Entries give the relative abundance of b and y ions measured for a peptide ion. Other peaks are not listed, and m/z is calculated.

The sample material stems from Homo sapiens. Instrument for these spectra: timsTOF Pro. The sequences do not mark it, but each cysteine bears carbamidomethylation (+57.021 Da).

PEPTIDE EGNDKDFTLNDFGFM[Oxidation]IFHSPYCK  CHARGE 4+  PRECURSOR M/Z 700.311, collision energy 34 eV
307.143 (I=461) "y2"
396.179 (I=1000) "y6(2+)"
454.193 (I=696) "b8(2+)"
469.713 (I=626) "y7(2+)"
470.207 (I=313) "y3"
510.735 (I=591) "b9(2+)"
526.255 (I=609) "y8(2+)"
544.236 (I=87) "b5"
567.260 (I=931) "y4"
599.773 (I=800) "y9(2+)"
625.270 (I=452) "b11(2+)"
654.292 (I=669) "y5"
659.263 (I=522) "b6"
673.307 (I=705) "y10(2+)"
701.818 (I=469) "y11(2+)"
775.352 (I=574) "y12(2+)"
791.350 (I=365) "y6"
806.332 (I=652) "b7"
832.865 (I=696) "y13(2+)"
874.367 (I=87) "b15(2+)"
889.887 (I=765) "y14(2+)"
907.379 (I=391) "b8"
938.419 (I=400) "y7"
946.429 (I=530) "y15(2+)"
1051.503 (I=270) "y8"

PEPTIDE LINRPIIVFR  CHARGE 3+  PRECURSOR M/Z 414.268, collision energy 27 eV
227.175 (I=301) "b2"
322.187 (I=440) "y2"
372.742 (I=524) "y6(2+)"
421.256 (I=482) "y3"
497.319 (I=223) "b4"
507.814 (I=1000) "y8(2+)"
534.340 (I=771) "y4"
564.356 (I=922) "y9(2+)"
594.372 (I=663) "b5"
647.424 (I=560) "y5"
707.456 (I=374) "b6"
744.477 (I=910) "y6"

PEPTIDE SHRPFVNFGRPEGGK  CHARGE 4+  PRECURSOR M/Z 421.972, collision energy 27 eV
225.098 (I=420) "b2"
239.630 (I=239) "b4(2+)"
261.156 (I=130) "y3"
313.164 (I=304) "b5(2+)"
350.690 (I=259) "y7(2+)"
381.199 (I=242) "b3"
390.198 (I=256) "y4"
419.720 (I=249) "b7(2+)"
424.225 (I=276) "y8(2+)"
478.252 (I=215) "b4"
481.246 (I=280) "y9(2+)"
487.251 (I=177) "y5"
599.815 (I=290) "b10(2+)"
604.315 (I=119) "y11(2+)"
625.320 (I=362) "b5"
643.352 (I=184) "y6"
700.374 (I=1000) "y7"
724.389 (I=133) "b6"
838.432 (I=136) "b7"
847.442 (I=215) "y8"
961.485 (I=150) "y9"
1060.553 (I=164) "y10"
1207.622 (I=82) "y11"

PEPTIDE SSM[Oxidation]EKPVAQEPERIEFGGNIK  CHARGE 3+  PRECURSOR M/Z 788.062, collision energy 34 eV
260.197 (I=798) "y2"
322.107 (I=825) "b3"
451.149 (I=562) "b4"
488.283 (I=597) "y5"
552.255 (I=1000) "b10(2+)"
579.244 (I=368) "b5"
630.341 (I=447) "y11(2+)"
635.351 (I=290) "y6"
743.354 (I=526) "b13(2+)"
775.365 (I=430) "b7"
794.410 (I=526) "y14(2+)"
892.471 (I=877) "y16(2+)"
956.518 (I=465) "y17(2+)"
1021.039 (I=553) "y18(2+)"
1103.504 (I=246) "b10"

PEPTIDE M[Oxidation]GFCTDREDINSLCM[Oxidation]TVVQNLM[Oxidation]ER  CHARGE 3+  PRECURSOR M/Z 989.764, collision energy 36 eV
304.162 (I=452) "y2"
352.133 (I=192) "b3"
403.695 (I=399) "y6(2+)"
451.197 (I=575) "y3"
512.163 (I=367) "b4"
553.287 (I=64) "y9(2+)"
564.281 (I=410) "y4"
621.250 (I=181) "b10(2+)"
626.805 (I=367) "y10(2+)"
678.271 (I=330) "b11(2+)"
678.324 (I=356) "y5"
706.820 (I=830) "y11(2+)"
721.787 (I=255) "b12(2+)"
728.238 (I=319) "b6"
778.329 (I=213) "b13(2+)"
806.383 (I=904) "y6"
806.878 (I=394) "y13(2+)"
858.345 (I=575) "b14(2+)"
863.900 (I=351) "y14(2+)"
884.339 (I=234) "b7"
905.451 (I=1000) "y7"
920.442 (I=351) "y15(2+)"
931.862 (I=229) "b15(2+)"
977.955 (I=372) "y16(2+)"
982.386 (I=383) "b16(2+)"
1004.519 (I=53) "y8"
1031.921 (I=271) "b17(2+)"
1081.455 (I=617) "b18(2+)"
1105.567 (I=287) "y9"
1128.408 (I=128) "b9"
1145.484 (I=255) "b19(2+)"
1178.041 (I=234) "y19(2+)"
1202.505 (I=372) "b20(2+)"
1241.493 (I=452) "b10"
1252.602 (I=234) "y10"
1308.580 (I=229) "y21(2+)"
1332.565 (I=399) "b22(2+)"
1355.536 (I=468) "b11"
1412.633 (I=356) "y11"
1525.717 (I=69) "y12"

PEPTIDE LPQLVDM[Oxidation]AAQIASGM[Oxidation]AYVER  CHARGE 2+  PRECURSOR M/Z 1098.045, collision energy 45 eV
339.203 (I=878) "b3"
403.230 (I=792) "y3"
452.287 (I=659) "b4"
551.355 (I=622) "b5"
566.293 (I=780) "y4"
637.330 (I=500) "y5"
666.382 (I=549) "b6"
813.417 (I=537) "b7"
841.387 (I=524) "y7"
884.455 (I=561) "b8"
928.419 (I=281) "y8"
955.492 (I=476) "b9"
999.456 (I=1000) "y9"
1083.550 (I=744) "b10"
1196.634 (I=598) "b11"
1240.599 (I=122) "y11"

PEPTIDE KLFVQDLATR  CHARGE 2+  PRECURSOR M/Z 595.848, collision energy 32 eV
242.186 (I=120) "b2"
276.167 (I=61) "y2"
347.204 (I=141) "y3"
389.255 (I=237) "b3"
460.288 (I=557) "y4"
488.323 (I=226) "b4"
575.315 (I=417) "y5"
616.382 (I=167) "b5"
703.373 (I=846) "y6"
731.409 (I=180) "b6"
802.442 (I=1000) "y7"
844.493 (I=72) "b7"
915.530 (I=141) "b8"
949.510 (I=915) "y8"
1062.594 (I=513) "y9"

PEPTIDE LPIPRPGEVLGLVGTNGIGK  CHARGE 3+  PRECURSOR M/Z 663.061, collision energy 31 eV
211.144 (I=40) "b2"
324.228 (I=170) "b3"
373.214 (I=390) "y8(2+)"
374.240 (I=199) "y4"
429.756 (I=170) "y9(2+)"
430.753 (I=347) "b8(2+)"
480.287 (I=1000) "b9(2+)"
488.283 (I=126) "y5"
536.829 (I=292) "b10(2+)"
565.340 (I=292) "b11(2+)"
577.382 (I=72) "b5"
589.330 (I=199) "y6"
621.882 (I=343) "b12(2+)"
646.352 (I=549) "y7"
671.416 (I=181) "b13(2+)"
699.927 (I=177) "b14(2+)"
731.456 (I=87) "b7"
745.420 (I=390) "y8"
750.451 (I=260) "b15(2+)"
807.472 (I=94) "b16(2+)"
832.478 (I=689) "y17(2+)"
835.983 (I=274) "b17(2+)"
858.504 (I=242) "y9"
860.499 (I=94) "b8"
889.020 (I=379) "y18(2+)"
892.525 (I=148) "b18(2+)"
915.526 (I=318) "y10"
937.547 (I=209) "y19(2+)"
959.567 (I=238) "b9"
1028.610 (I=130) "y11"
1072.651 (I=43) "b10"
1129.673 (I=94) "b11"
1242.757 (I=184) "b12"

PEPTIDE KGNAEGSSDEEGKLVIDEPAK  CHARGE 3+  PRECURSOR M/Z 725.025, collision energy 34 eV
315.203 (I=552) "y3"
444.245 (I=478) "y4"
535.316 (I=470) "y10(2+)"
552.726 (I=410) "b11(2+)"
557.268 (I=507) "b6"
559.272 (I=388) "y5"
581.236 (I=261) "b12(2+)"
599.838 (I=567) "y11(2+)"
644.300 (I=179) "b7"
645.284 (I=410) "b13(2+)"
672.356 (I=1000) "y6"
721.872 (I=560) "y13(2+)"
731.332 (I=194) "b8"
751.360 (I=440) "b15(2+)"
771.425 (I=828) "y7"
807.902 (I=478) "b16(2+)"
808.904 (I=381) "y15(2+)"
837.415 (I=187) "y16(2+)"
846.359 (I=500) "b9"
865.416 (I=194) "b17(2+)"
884.509 (I=313) "y8"
901.936 (I=313) "y17(2+)"
929.937 (I=485) "b18(2+)"
937.455 (I=313) "y18(2+)"
975.401 (I=75) "b10"
978.463 (I=552) "b19(2+)"
994.476 (I=328) "y19(2+)"
1012.604 (I=358) "y9"
1013.982 (I=366) "b20(2+)"
1022.987 (I=410) "y20(2+)"
1069.625 (I=299) "y10"
1104.444 (I=478) "b11"
1161.465 (I=470) "b12"

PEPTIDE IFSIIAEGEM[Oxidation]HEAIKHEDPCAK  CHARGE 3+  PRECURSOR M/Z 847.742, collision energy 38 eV
378.181 (I=228) "y3"
461.276 (I=663) "b4"
475.233 (I=728) "y4"
574.360 (I=543) "b5"
649.314 (I=272) "y11(2+)"
855.882 (I=837) "y14(2+)"
884.393 (I=1000) "y15(2+)"
948.914 (I=717) "y16(2+)"
984.433 (I=859) "y17(2+)"
1033.996 (I=837) "b18(2+)"
1040.975 (I=859) "y18(2+)"
1097.517 (I=304) "y19(2+)"
1097.541 (I=696) "y9"
1141.033 (I=804) "y20(2+)"
1168.578 (I=261) "y10"

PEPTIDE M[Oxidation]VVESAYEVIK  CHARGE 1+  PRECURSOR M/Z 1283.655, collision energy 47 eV
488.308 (I=478) "y4"
633.291 (I=855) "b6"
722.408 (I=739) "y6"
796.355 (I=1000) "b7"
809.440 (I=333) "y7"
925.397 (I=304) "b8"
1024.466 (I=855) "b9"
1037.551 (I=478) "y9"
1137.550 (I=652) "b10"

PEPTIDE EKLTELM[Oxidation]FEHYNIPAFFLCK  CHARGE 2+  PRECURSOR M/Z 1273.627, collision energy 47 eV
307.143 (I=716) "y2"
420.228 (I=746) "y3"
567.296 (I=791) "y4"
714.364 (I=911) "y5"
714.403 (I=507) "b6"
861.439 (I=1000) "b7"
882.454 (I=463) "y7"
1109.581 (I=448) "y9"
1272.645 (I=209) "y10"
1274.609 (I=582) "b10"

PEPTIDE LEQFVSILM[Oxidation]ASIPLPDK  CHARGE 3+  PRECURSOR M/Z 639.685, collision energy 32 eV
243.134 (I=147) "b2"
359.193 (I=1000) "y3"
371.193 (I=247) "b3"
472.277 (I=340) "y4"
518.261 (I=520) "b4"
550.805 (I=440) "y10(2+)"
569.329 (I=807) "y5"
617.329 (I=67) "b5"
682.413 (I=353) "y6"
700.397 (I=220) "y13(2+)"
704.361 (I=300) "b6"
769.445 (I=313) "y7"
817.445 (I=147) "b7"
840.483 (I=347) "y8"
930.529 (I=327) "b8"
987.518 (I=313) "y9"
1077.565 (I=200) "b9"
1100.602 (I=347) "y10"
1213.686 (I=140) "y11"

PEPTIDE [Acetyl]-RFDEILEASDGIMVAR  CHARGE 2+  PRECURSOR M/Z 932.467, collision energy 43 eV
461.214 (I=1000) "b3"
590.257 (I=550) "b4"
646.370 (I=973) "y6"
703.341 (I=587) "b5"
816.425 (I=542) "b6"
848.429 (I=92) "y8"
919.467 (I=578) "y9"
945.468 (I=468) "b7"
1048.509 (I=459) "y10"
1161.593 (I=92) "y11"
1218.564 (I=514) "b10"
1388.669 (I=183) "b12"
1403.720 (I=220) "y13"